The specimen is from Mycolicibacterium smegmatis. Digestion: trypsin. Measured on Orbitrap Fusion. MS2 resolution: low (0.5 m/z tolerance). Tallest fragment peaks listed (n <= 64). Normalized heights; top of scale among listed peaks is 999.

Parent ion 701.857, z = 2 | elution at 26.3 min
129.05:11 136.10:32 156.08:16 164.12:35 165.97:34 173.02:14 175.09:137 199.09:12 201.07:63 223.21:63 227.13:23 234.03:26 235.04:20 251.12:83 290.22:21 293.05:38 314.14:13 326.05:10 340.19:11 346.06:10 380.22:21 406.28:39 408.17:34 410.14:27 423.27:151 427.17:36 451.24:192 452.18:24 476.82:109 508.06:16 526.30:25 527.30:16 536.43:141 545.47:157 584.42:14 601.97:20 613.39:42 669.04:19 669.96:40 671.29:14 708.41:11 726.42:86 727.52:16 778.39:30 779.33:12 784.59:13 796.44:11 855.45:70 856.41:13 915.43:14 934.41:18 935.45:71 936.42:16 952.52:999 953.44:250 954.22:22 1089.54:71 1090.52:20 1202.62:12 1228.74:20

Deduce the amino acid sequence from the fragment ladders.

The neutral mass calculated from the precursor m/z 701.857 and charge 2+ is 1401.699 Da.

Stepping through the y ions from the C-terminus, beginning from water plus a proton (19.018):
y1 175.09: +156.07 = R
y2 290.22: +115.13 = D
y3 427.17: +136.95 = H
y4 526.30: +99.13 = V
y5 613.39: +87.09 = S
y6 726.42: +113.03 = L/I
y7 855.45: +129.03 = E
y8 952.52: +97.07 = P
y9 1089.54: +137.02 = H
Interval from the last y ion to the full peptide (MH+): 313.17 = a stretch that the mass alone does not identify

With a proton (1.007) as the starting point, the b ladder from the N-terminus reads:
b2 201.07: +200.06 = perhaps A + E, or L/I + S, or T + V (order unknown)
b4 451.24: +250.17 = perhaps H + L/I, or S + Y (order unknown)
b 1228.74: +777.50 = a stretch that the mass alone does not identify
From the final b ion to the whole peptide (MH+ minus water): 155.96 = R

Given the precursor mass, the b ion at 201.07 and the y ion at 1089.54 break bonds that are 113.10 apart: L/I

Sequence with mass gaps: <gap 200.06>LHPELSVHDR. L = Leu or Ile.

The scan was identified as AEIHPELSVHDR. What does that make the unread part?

200.06: AE, 200.080 by calculation
Total: 1401.700 Da calculated, 1401.699 Da from the precursor.

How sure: secure
Peak assignments: 175.09 is y1 | 290.22 is y2 | 427.17 is y3 | 526.30 is y4 | 613.39 is y5 | 726.42 is y6 | 855.45 is y7 | 952.52 is y8 | 476.82 is y8^2 | 1089.54 is y9 | 545.47 is y9^2 | 201.07 is b2 | 451.24 is b4 | 1228.74 is b11 | 410.14 is y3-NH3 | 935.45 is y8-NH3 | 536.43 is y9-H2O^2 | 423.27 is a4 | 452.18 is b4+i | 727.52 is y6+i | 856.41 is y7+i | 936.42 is y8-NH3+i | 953.44 is y8+i | 1090.52 is y9+i